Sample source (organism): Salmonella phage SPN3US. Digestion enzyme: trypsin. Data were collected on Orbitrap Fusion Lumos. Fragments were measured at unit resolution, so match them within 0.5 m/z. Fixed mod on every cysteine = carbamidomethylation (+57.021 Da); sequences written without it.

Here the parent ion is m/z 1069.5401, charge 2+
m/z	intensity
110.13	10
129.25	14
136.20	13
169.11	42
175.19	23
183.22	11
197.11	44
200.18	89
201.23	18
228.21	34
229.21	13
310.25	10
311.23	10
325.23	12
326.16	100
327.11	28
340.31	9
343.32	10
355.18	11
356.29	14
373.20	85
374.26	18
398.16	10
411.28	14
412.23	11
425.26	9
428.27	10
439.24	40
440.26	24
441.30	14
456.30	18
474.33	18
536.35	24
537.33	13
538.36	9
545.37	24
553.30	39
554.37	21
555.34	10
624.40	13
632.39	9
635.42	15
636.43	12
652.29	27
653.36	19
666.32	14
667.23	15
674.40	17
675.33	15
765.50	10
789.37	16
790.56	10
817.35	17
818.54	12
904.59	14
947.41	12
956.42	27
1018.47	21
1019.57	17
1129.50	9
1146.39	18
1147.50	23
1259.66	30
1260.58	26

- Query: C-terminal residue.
  The residue is arginine (R).

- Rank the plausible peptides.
  NIPVELNVLQNDDEATPTR (0.99)

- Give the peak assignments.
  {"y(1) +R": 175.19, "y(3) +PT": 373.20, "y(4) +T": 474.33, "y(5) +A": 545.37, "y(6) +E": 674.40, "y(7) +D": 789.37, "y(8) +D": 904.59, "y(9) +N": 1018.47, "y(11) +LQ": 1259.66, "b(2) +NI": 228.21, "b(3) +P": 325.23, "b(5) +VE": 553.30, "b(6) +L": 666.32, "y(3)-NH3": 356.29, "y(4)-H2O": 456.30, "y(10)-NH3": 1129.50, "b(5)-NH3": 536.35, "a(2)": 200.18, "y(3) 13C": 374.26, "y(11) 13C": 1260.58}

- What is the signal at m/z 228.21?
  m/z: 228.21 | Ion: b(2) | Description: the first 2 residues (NI), charge 1+

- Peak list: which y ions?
  y1, y3, y4, y5, y6, y7, y8, y9 and y11.

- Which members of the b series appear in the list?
  b2, b3, b5 and b6.